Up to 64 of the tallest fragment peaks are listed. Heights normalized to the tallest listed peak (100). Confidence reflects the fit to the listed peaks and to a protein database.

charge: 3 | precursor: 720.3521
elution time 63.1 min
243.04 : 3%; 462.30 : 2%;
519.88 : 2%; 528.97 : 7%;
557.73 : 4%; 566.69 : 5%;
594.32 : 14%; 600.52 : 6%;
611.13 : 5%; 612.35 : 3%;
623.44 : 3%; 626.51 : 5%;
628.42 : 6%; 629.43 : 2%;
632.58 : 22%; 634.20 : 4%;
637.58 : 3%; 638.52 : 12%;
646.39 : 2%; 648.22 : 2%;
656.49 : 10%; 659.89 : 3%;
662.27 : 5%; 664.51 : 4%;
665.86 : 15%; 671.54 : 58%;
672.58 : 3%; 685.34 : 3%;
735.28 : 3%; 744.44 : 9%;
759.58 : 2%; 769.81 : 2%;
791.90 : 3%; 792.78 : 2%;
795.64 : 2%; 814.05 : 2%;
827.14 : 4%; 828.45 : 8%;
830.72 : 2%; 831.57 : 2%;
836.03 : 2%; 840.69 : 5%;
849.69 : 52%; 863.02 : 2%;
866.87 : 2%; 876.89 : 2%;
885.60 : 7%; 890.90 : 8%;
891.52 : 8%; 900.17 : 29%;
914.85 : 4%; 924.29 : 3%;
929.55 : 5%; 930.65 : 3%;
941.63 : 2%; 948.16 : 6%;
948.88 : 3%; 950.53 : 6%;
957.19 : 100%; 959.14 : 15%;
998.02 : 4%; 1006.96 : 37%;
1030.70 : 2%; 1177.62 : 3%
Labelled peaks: 243.04 is b2; 462.30 is y4; 632.58 is b18-18(3+); 638.52 is b18(3+); 671.54 is b19(3+); 685.34 is b7; 744.44 is b14(2+); 795.64 is y14(2+); 849.69 is b16(2+); 900.17 is b17(2+); 957.19 is b18(2+); 959.14 is y18(2+); 1006.96 is b19(2+)
Sequence: LEANAADC[+57.0215]KARAESPITNVE (0.99)
Modifications: carbamidomethylation on C8
Calculated mass: 2158.0324 Da
Precursor error: +0.9 ppm
Matched intensity: 61%
Backbone bonds with an ion: 8 of 19
Order not fixed by the main ion series: L1-E2, A3-A6, C8-S14, P15-I16

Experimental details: This one is from Schizosaccharomyces pombe OY26. Experimental condition: strain: oy26; material: whole cell lysate; extract: in-gel digest with GluC. enzyme=Glu-C. MS2 spectra: CID, acquired on LTQ Orbitrap Elite. Fragment masses are of low resolution, good to about 0.5 m/z.